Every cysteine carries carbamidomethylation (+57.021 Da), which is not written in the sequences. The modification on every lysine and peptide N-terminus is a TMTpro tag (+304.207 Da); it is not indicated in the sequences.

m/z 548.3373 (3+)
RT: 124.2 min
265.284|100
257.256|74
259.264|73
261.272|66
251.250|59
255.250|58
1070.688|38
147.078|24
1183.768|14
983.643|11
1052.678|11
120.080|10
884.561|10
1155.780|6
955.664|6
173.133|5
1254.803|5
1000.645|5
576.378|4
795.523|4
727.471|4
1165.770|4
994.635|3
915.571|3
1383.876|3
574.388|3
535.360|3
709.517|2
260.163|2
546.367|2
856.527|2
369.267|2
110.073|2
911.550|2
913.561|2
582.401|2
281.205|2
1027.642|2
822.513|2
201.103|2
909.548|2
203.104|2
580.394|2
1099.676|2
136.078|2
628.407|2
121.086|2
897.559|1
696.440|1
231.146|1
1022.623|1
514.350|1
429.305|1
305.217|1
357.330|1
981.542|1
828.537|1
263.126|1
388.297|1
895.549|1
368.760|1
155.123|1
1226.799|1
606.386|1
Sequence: KFVSLAELQ (99%)
PTMs: only the fixed ones; Chemical formula: C64[13C]14H129N13[15N]4O20; Calculated mass: 1641.9951 Da; Share of listed intensity explained: 21%; Bond coverage: 7 of 8; Observed mass: 1641.990 Da
Assigned peaks:
265.284|100 "n/a"
257.256|74 "n/a"
259.264|73 "n/a"
261.272|66 "n/a"
251.250|59 "n/a"
255.250|58 "n/a"
1070.688|38 "b4+"
147.078|24 "y1+"
1183.768|14 "b5+"
983.643|11 "b3+"
1052.678|11 "b4-H2O+"
120.080|10 "immonium F"
884.561|10 "n/a"
1155.780|6 "a5+"
955.664|6 "a3+"
173.133|5 "n/a"
1254.803|5 "b6+"
1000.645|5 "n/a"
576.378|4 "n/a"
795.523|4 "n/a"
727.471|4 "n/a"
1165.770|4 "b5-H2O+"
994.635|3 "n/a"
915.571|3 "n/a"
1383.876|3 "b7+"
574.388|3 "n/a"
535.360|3 "n/a"
709.517|2 "a1+"
260.163|2 "y2+"
546.367|2 "n/a"
856.527|2 "n/a"
369.267|2 "b1++"
110.073|2 "n/a"
911.550|2 "n/a"
913.561|2 "n/a"
582.401|2 "n/a"
281.205|2 "n/a"
1027.642|2 "n/a"
822.513|2 "n/a"
201.103|2 "n/a"
909.548|2 "n/a"
203.104|2 "n/a"
580.394|2 "n/a"
1099.676|2 "n/a"
136.078|2 "n/a"
628.407|2 "n/a"
121.086|2 "n/a"
897.559|1 "n/a"
696.440|1 "n/a"
231.146|1 "n/a"
1022.623|1 "n/a"
514.350|1 "n/a"
429.305|1 "n/a"
305.217|1 "tag ion"
357.330|1 "n/a"
981.542|1 "n/a"
828.537|1 "n/a"
263.126|1 "n/a"
388.297|1 "n/a"
895.549|1 "n/a"
368.760|1 "n/a"
155.123|1 "n/a"
1226.799|1 "n/a"
606.386|1 "n/a"

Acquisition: This one is from Cricetulus griseus. Experimental condition: run type: fraction series; strain: CHO-K1 GS; material: cells; extract: tryptic peptides, high pH reversed-phase fraction; fraction: fraction 4. Proteolysis was carried out with trypsin. Instrument of acquisition: timsTOF Pro.